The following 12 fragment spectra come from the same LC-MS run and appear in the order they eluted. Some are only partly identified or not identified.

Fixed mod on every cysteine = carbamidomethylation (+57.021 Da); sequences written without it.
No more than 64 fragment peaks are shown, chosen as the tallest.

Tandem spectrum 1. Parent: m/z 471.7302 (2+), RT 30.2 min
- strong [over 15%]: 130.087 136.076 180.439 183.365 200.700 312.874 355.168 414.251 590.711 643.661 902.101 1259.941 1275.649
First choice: unassigned

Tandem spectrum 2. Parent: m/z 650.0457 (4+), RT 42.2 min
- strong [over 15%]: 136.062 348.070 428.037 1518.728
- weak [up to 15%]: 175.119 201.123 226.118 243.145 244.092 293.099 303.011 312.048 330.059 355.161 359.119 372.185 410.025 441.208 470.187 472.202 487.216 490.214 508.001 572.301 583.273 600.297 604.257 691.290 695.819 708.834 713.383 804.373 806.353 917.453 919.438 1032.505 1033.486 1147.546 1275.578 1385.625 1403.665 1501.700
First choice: none found

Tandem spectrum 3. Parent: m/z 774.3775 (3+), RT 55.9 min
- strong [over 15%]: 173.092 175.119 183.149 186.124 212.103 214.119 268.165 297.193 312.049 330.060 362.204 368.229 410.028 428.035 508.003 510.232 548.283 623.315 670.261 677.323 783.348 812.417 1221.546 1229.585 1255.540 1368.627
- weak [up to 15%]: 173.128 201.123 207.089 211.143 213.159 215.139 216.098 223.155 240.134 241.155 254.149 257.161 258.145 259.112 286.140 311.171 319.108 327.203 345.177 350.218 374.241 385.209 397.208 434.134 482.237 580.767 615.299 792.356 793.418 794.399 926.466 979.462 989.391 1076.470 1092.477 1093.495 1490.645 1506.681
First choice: LSGVRSDPAAMDPQRGQDHQR 0.30; alternatively another sequence or form 0.70
Labelled peaks: {"173.128": "a2+", "175.119": "y1+", "201.123": "b2+", "240.134": "b3-H2O+", "257.161": "b5++", "258.145": "b3+"}

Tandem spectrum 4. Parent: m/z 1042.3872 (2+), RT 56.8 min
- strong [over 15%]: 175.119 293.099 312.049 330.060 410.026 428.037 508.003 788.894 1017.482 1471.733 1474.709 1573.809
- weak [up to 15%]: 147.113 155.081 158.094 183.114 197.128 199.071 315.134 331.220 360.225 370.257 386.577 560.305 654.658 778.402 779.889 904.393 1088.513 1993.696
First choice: unidentified

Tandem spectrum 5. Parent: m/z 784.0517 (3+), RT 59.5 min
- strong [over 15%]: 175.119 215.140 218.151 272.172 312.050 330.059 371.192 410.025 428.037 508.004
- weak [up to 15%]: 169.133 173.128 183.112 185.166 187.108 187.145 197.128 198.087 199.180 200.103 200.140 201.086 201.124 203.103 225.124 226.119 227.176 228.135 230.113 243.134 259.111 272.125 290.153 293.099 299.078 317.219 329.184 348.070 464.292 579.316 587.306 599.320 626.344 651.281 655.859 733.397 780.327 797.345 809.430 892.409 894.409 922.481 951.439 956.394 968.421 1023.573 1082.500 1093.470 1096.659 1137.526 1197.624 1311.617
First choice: unassigned

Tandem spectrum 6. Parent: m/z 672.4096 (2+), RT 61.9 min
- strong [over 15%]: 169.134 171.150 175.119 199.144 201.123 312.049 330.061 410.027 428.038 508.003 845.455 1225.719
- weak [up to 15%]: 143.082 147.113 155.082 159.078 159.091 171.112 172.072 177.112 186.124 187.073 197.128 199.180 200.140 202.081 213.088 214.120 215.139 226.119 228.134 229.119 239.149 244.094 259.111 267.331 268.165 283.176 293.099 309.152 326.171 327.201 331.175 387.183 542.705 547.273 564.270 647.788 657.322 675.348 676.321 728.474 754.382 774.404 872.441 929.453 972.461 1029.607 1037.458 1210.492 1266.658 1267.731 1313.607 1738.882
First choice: no reliable match

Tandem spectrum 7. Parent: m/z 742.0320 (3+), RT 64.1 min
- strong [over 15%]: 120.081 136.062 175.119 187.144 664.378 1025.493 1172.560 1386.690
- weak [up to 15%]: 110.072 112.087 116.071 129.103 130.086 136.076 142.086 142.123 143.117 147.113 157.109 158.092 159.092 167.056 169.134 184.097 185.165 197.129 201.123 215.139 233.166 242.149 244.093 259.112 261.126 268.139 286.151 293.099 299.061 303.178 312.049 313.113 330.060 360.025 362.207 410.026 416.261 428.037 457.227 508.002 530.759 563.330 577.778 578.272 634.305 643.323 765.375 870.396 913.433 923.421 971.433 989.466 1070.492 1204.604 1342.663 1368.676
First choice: RLMNYTYEKELHDVEQR 0.30; alternatively another sequence or form 0.70
Labelled peaks: {"110.072": "H immonium", "112.087": "R-NH3 immonium", "136.076": "Y immonium", "157.109": "y1-H2O+", "158.092": "y1-NH3+", "175.119": "y1+", "201.123": "b3++", "286.151": "y2-NH3+", "303.178": "y2+", "765.375": "y6-H2O+", "1025.493": "y8+"}

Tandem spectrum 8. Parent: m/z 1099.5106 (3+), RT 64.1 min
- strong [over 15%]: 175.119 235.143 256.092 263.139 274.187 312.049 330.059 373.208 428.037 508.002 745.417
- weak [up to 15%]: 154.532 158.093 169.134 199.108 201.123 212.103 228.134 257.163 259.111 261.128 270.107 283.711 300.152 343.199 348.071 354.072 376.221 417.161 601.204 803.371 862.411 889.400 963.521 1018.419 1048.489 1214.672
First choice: unknown

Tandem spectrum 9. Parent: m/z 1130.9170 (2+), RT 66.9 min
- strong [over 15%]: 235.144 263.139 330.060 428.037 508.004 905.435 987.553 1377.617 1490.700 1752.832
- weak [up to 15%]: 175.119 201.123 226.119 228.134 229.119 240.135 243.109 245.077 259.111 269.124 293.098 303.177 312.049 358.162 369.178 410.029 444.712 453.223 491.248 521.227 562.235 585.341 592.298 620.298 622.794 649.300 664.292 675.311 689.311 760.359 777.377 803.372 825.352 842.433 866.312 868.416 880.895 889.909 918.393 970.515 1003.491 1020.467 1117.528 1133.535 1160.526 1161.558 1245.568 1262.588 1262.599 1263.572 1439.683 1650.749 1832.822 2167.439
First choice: unassigned

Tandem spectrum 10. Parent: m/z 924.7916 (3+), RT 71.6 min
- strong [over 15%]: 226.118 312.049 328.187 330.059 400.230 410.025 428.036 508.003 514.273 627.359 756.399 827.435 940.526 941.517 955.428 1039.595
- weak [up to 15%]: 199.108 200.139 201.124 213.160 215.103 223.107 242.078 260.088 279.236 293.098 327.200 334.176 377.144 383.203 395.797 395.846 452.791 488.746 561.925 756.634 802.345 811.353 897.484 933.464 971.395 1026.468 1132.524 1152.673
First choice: unknown

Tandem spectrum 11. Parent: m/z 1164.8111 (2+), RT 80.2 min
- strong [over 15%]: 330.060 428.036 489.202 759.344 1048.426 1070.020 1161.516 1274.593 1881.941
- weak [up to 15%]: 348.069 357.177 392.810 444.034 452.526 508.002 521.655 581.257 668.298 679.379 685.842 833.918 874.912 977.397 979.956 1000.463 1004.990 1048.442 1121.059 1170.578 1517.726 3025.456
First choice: no peptide assigned

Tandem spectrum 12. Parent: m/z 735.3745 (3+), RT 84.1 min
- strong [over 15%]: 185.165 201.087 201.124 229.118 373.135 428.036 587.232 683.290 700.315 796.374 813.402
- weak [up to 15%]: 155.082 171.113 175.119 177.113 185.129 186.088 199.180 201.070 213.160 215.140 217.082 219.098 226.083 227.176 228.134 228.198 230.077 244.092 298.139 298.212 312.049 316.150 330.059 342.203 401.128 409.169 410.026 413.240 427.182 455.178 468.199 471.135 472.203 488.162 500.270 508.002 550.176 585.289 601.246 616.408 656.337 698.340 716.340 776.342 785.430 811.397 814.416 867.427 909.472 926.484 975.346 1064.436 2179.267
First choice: unidentified

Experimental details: Runs appear to be phosphoproteomic analyses (HAMMOC phosphopeptide enrichment) of Klebsiella pneumoniae and a magA-related sample. Proteins were cut into peptides with trypsin.